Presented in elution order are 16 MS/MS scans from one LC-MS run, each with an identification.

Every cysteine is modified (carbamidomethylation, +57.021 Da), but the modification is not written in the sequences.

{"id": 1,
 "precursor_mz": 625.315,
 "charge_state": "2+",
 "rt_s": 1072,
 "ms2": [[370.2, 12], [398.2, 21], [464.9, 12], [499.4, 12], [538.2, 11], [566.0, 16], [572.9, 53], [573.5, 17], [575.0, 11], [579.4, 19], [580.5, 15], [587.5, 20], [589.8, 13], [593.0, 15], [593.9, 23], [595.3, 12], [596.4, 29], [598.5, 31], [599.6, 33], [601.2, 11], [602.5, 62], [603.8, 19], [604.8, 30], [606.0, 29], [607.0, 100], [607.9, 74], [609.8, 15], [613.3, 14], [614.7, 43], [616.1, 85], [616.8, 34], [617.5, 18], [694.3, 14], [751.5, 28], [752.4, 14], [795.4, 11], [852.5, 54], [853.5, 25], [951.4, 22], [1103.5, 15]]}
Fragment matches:
370.2,a5
398.2,b5
499.4,b6
538.2,b7-H2O
616.1,p-H2O++
694.3,y6
751.5,y7
752.4,y7 isotope
852.5,y8
853.5,y8 isotope
951.4,y9
1103.5,b12
Assignment: GGAIVTGTQSACK
Match probability: 0.99
Backbone bonds with an ion: 5 of 12

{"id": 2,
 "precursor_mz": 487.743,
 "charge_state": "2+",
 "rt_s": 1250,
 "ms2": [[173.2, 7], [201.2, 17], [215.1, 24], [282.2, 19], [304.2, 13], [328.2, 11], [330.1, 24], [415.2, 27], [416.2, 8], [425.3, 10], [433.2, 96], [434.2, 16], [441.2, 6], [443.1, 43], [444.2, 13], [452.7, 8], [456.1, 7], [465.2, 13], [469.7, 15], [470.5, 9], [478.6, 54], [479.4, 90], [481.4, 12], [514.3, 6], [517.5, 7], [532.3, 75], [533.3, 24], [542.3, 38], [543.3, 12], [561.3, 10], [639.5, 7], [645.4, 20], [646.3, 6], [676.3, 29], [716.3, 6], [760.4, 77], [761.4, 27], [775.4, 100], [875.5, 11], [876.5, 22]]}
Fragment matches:
215.1,b2
304.2,y2
330.1,b3
415.2,y3-H2O or a4
425.3,b4-H2O
433.2,y3
434.2,y3 isotope
443.1,b4
444.2,b4 isotope
478.6,p-H2O++
532.3,y4
533.3,y4 isotope
542.3,b5
543.3,b5 isotope
645.4,y5
646.3,y5 isotope
760.4,y6
761.4,y6 isotope
875.5,y7
Assignment: VDDLVEER
Match probability: 0.99
Backbone bonds with an ion: 6 of 7

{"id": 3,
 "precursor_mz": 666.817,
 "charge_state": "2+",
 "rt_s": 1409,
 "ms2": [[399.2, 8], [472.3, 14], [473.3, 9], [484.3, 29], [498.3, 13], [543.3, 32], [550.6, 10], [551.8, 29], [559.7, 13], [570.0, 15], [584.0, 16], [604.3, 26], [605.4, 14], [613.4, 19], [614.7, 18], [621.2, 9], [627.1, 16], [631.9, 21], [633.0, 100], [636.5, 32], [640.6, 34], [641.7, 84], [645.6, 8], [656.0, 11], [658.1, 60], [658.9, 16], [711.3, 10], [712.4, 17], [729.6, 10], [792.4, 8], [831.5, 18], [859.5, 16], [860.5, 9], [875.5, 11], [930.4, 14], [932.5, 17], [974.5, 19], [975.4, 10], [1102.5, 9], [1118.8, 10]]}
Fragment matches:
399.2,y3
498.3,y4
551.8,y9++
604.3,b5-NH3
613.4,y5
621.2,b5
658.1,p-H2O++
712.4,y6
859.5,y7
860.5,y7 isotope
974.5,y8
975.4,y8 isotope
1102.5,y9
Assignment: MVQDFVDVHDK
Match probability: 0.99
Backbone bonds with an ion: 7 of 10

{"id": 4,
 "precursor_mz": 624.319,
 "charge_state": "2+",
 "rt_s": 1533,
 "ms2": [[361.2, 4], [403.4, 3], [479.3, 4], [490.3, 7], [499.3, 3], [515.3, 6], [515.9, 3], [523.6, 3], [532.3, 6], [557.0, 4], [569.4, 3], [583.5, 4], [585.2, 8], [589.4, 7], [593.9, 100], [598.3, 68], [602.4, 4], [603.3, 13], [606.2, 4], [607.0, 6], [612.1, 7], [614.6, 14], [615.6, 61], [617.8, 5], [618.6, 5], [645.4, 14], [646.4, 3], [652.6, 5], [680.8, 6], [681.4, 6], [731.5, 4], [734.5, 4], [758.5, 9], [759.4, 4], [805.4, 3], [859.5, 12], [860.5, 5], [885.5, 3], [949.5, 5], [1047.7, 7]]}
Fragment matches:
361.2,a4
403.4,y4
490.3,b5
532.3,y5
585.2,b6-H2O
603.3,b6
615.6,p-H2O++
645.4,y6
646.4,y6 isotope
758.5,y7
759.4,y7 isotope
859.5,y8
860.5,y8 isotope
1047.7,y10
Assignment: AEGMTIIENAAK
Match probability: 0.99
Backbone bonds with an ion: 6 of 11

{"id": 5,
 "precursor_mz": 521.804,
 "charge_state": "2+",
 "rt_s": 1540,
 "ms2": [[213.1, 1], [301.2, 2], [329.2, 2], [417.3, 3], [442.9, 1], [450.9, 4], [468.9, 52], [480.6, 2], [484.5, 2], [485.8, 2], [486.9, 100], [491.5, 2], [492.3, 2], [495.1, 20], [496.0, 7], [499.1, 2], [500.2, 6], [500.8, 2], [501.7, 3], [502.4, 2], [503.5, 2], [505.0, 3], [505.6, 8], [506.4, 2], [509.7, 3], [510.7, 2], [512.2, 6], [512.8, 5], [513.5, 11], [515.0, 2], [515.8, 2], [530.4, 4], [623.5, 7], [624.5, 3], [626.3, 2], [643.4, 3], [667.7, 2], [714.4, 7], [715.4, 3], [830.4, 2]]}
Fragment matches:
329.2,b4
417.3,y3
512.8,p-H2O++
530.4,y4
643.4,y5
714.4,y6
715.4,y6 isotope
Assignment: SAGIALLQNR
Match probability: 0.90
Backbone bonds with an ion: 4 of 9

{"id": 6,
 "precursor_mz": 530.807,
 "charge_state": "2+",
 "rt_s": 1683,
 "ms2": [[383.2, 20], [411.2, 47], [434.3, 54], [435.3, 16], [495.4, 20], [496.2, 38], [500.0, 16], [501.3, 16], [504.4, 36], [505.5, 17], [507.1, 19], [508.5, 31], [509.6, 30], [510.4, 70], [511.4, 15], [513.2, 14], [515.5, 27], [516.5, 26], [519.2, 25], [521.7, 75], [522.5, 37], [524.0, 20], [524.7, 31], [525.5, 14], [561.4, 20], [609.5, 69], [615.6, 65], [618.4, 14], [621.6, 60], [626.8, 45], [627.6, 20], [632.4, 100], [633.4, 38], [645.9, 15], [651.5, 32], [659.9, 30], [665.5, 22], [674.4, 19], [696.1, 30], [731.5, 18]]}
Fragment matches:
411.2,b4-H2O
434.3,y4
435.3,y4 isotope
521.7,p-H2O++
632.4,y6
633.4,y6 isotope
731.5,y7
Assignment: ESLVVVGMVK
Match probability: 0.90
Backbone bonds with an ion: 3 of 9

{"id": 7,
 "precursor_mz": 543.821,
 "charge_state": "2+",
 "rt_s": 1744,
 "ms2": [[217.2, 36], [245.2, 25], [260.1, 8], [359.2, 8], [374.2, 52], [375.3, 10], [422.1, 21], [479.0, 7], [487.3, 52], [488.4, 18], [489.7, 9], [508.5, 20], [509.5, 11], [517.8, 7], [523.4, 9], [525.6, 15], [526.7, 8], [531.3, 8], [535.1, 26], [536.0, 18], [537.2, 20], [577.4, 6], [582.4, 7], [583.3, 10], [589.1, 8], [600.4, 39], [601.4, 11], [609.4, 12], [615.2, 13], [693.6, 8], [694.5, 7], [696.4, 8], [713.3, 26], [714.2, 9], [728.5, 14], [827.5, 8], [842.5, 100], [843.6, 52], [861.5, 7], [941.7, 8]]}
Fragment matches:
217.2,a2
245.2,b2
260.1,y2
359.2,b3
374.2,y3
375.3,y3 isotope
487.3,y4
488.4,y4 isotope
535.1,p-H2O++
583.3,b5-NH3
600.4,y5
601.4,y5 isotope
696.4,b6-NH3
713.3,b6
714.2,b6 isotope
728.5,y6
827.5,b7
842.5,y7
843.6,y7 isotope
Assignment: MINQLLNIK
Match probability: 0.99
Backbone bonds with an ion: 6 of 8

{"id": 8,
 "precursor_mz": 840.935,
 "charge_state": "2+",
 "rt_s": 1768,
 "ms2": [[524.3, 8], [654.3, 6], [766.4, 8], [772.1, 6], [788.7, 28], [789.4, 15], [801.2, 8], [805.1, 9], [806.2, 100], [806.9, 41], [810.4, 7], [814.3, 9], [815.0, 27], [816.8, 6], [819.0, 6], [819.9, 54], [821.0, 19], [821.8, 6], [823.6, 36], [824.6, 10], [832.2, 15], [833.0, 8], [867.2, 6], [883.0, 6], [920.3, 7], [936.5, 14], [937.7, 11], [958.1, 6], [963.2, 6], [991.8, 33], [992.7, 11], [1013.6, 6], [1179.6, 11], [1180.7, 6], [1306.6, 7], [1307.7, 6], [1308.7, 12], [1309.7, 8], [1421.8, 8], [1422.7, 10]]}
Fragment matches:
766.4,y6
823.6,y7
824.6,y7 isotope
832.2,p-H2O++
936.5,y8
1179.6,y10
1180.7,y10 isotope
1306.6,b11
1307.7,b11 isotope
1308.7,y11
1309.7,y11 isotope
1421.8,y12
Assignment: MKIENELGYIDISR
Match probability: 0.99
Backbone bonds with an ion: 7 of 13

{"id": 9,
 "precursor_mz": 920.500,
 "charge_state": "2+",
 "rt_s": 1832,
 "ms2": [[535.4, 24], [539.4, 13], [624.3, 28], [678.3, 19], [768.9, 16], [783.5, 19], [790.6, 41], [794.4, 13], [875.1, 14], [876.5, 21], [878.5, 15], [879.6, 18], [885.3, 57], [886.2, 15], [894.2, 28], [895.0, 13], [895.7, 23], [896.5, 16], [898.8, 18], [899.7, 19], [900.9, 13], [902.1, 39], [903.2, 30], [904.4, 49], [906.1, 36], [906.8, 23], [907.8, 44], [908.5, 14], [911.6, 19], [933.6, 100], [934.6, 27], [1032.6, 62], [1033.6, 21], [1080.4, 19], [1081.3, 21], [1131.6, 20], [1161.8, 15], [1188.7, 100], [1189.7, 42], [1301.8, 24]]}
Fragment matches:
535.4,y4
539.4,b4
624.3,a5
790.6,y14++
911.6,p-H2O++
933.6,y8
934.6,y8 isotope
1032.6,y9
1033.6,y9 isotope
1131.6,y10
1188.7,y11
1189.7,y11 isotope
1301.8,y12
Assignment: FLYDIGVVPTAEPYKK
Match probability: 0.90
Backbone bonds with an ion: 7 of 15

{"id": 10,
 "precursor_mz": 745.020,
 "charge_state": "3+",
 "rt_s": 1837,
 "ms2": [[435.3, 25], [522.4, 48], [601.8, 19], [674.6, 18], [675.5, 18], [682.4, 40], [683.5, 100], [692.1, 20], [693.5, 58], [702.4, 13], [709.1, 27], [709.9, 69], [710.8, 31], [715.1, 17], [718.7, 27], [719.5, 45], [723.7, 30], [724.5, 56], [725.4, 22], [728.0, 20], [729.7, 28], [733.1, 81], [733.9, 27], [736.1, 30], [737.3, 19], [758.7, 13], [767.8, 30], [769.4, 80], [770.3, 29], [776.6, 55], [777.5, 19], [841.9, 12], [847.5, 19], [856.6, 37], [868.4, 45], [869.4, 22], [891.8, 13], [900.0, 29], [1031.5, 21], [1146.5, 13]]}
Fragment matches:
435.3,y3
522.4,y4
601.8,b11++
674.6,b12-H2O++
682.4,y5
683.5,b12++
733.1,b13++
769.4,y6
770.3,y6 isotope
776.6,b14++
847.5,b7
856.6,b15++
868.4,y7
869.4,y7 isotope
900.0,b16++
1031.5,y8
Assignment: SIHFFQSAGLNYVSCSPYR
Match probability: 0.90
Backbone bonds with an ion: 7 of 18

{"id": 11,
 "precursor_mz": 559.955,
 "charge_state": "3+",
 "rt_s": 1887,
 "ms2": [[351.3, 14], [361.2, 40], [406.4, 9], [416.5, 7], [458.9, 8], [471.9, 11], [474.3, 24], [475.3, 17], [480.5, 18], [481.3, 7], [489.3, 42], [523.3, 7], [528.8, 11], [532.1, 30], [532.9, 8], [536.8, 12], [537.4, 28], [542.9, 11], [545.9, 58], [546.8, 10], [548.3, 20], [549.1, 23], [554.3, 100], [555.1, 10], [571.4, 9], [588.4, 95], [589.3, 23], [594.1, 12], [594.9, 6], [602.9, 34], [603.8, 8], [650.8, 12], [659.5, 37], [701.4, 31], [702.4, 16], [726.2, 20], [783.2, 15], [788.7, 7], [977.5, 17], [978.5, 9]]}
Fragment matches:
351.3,y5++
361.2,y2
458.9,y7++
474.3,y3
489.3,b8++
523.3,y8-H2O++
536.8,b9-H2O++
545.9,b9++
554.3,p-H2O+++
571.4,y4-NH3
588.4,y4
589.3,y4 isotope
602.9,b10++
650.8,b11-NH3++ or b11-H2O++
659.5,b11++
701.4,y5
702.4,y5 isotope
726.2,y11++
783.2,y12++
977.5,b8
978.5,b8 isotope
Assignment: LNYHSFSQLNLWR
Match probability: 0.99
Backbone bonds with an ion: 7 of 12

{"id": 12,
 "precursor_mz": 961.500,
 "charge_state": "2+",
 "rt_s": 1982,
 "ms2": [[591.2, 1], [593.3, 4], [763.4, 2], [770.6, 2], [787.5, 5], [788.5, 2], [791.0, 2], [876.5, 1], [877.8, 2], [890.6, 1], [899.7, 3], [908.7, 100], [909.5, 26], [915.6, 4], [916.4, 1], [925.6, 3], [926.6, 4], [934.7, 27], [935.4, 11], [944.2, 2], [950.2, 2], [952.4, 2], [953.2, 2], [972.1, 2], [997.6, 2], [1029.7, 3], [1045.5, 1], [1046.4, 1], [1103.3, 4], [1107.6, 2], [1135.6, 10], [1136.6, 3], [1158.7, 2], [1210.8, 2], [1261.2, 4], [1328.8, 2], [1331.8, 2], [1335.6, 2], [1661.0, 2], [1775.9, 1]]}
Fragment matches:
770.6,y7-NH3
787.5,y7
788.5,y7 isotope
908.7,b7-NH3
909.5,b7-NH3 isotope
925.6,b7
997.6,y9
1107.6,a9
1135.6,b9
1136.6,b9 isotope
1775.9,b15
Assignment: RYEFESLPIPVTLDDK
Match probability: 0.90
Backbone bonds with an ion: 3 of 15

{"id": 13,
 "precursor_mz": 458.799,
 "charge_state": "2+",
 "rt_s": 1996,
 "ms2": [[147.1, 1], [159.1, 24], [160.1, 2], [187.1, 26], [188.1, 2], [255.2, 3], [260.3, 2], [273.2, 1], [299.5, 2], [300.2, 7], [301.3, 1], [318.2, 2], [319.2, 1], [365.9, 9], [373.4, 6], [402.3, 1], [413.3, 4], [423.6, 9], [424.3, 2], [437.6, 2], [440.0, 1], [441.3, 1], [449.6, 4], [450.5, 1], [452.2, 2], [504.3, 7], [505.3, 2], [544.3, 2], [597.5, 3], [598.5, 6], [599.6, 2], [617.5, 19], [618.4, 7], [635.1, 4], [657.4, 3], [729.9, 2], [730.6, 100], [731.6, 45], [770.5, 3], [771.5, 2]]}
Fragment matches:
147.1,y1
159.1,a2
187.1,b2
260.3,y2
300.2,b3
365.9,y6++
373.4,y3
413.3,b4
504.3,y4
505.3,y4 isotope
544.3,b5
617.5,y5
618.4,y5 isotope
657.4,b6
730.6,y6
731.6,y6 isotope
770.5,b7
Assignment: SVILMLLK
Match probability: 0.99
Backbone bonds with an ion: 6 of 7

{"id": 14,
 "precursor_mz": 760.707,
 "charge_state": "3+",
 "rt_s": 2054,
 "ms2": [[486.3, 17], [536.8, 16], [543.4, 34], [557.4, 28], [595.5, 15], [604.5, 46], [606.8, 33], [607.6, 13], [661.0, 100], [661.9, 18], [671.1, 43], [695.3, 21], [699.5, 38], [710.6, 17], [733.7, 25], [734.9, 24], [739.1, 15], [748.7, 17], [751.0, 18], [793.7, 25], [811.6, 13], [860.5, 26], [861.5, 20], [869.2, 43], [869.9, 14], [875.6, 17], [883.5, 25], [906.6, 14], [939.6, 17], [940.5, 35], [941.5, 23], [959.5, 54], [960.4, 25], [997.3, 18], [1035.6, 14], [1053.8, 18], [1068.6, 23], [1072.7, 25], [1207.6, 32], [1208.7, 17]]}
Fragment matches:
557.4,b10++
606.8,b11++
671.1,b12++
695.3,y5
699.5,b13++
793.7,b15++
883.5,y7
939.6,b17++
940.5,y8
941.5,y8 isotope
997.3,b18++
1053.8,b19++ or y19-H2O++
1068.6,y9
Assignment: RPDDQALFGIVQGGMYEDLR
Match probability: 0.90
Backbone bonds with an ion: 7 of 19

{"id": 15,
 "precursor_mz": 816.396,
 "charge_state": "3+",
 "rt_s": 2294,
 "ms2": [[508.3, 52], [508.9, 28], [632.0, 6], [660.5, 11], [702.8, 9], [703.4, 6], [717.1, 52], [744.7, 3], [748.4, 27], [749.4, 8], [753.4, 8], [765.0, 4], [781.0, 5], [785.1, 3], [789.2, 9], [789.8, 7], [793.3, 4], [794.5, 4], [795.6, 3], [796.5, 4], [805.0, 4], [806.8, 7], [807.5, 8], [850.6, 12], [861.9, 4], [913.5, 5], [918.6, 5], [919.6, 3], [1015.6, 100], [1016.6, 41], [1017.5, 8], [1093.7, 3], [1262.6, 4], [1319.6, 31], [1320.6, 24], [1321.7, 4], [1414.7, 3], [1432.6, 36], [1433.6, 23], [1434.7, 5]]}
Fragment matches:
508.3,y9++
632.0,b11++
660.5,b12++
717.1,b13++
748.4,y6
749.4,y6 isotope
753.4,b7
785.1,b15-H2O++
850.6,b16++
913.5,b8
918.6,y8
919.6,y8 isotope
1015.6,y9
1016.6,y9 isotope
1093.7,b20++
1262.6,b11
1319.6,b12
1320.6,b12 isotope
1414.7,b13-H2O
1432.6,b13
1433.6,b13 isotope
Assignment: GLPDEQICDYAGIPGIPEFLDK
Match probability: 0.90
Backbone bonds with an ion: 8 of 21

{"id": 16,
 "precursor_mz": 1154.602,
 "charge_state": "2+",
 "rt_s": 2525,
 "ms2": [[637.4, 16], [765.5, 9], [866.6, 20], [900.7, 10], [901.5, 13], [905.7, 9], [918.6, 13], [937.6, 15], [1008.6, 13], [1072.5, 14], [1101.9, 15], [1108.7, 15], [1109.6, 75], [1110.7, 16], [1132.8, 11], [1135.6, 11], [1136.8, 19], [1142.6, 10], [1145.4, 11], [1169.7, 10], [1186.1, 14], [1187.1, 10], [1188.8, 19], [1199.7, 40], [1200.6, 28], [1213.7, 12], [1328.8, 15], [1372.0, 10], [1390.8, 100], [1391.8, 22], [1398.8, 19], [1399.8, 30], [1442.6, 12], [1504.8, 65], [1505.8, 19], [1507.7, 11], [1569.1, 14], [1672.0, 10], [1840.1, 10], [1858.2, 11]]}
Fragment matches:
637.4,y4
765.5,y5
866.6,y6
901.5,b8-NH3
918.6,b8
937.6,y7
1008.6,y8
1109.6,y9
1110.7,y9 isotope
1199.7,b11
1200.6,b11 isotope
1390.8,y12
1391.8,y12 isotope
1504.8,y13
1505.8,y13 isotope
1672.0,b16
1858.2,b17
Assignment: YIIVDSLNPAITAATQWFER
Match probability: 0.90
Backbone bonds with an ion: 9 of 19

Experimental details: Origin (species): Eubacterium limosum. Anaerobic cultures harvested at OD600 0.45; cryogrinding, RIPA and urea/thiourea lysis, TCA precipitation, trypsin digestion; 2D LC (high-pH C18, 8 fractions, then low-pH C18) on Orbitrap Fusion with CID/ETD ion-trap MS2. Sample details: strain: ATCC 8486; material: cells; medium: defined medium with 50 mM proline betaine; treatment: growth substrate proline betaine. Proteolysis: trypsin. Which instrument? Orbitrap Fusion. Fragments were measured at unit resolution, so match them within 0.5 m/z.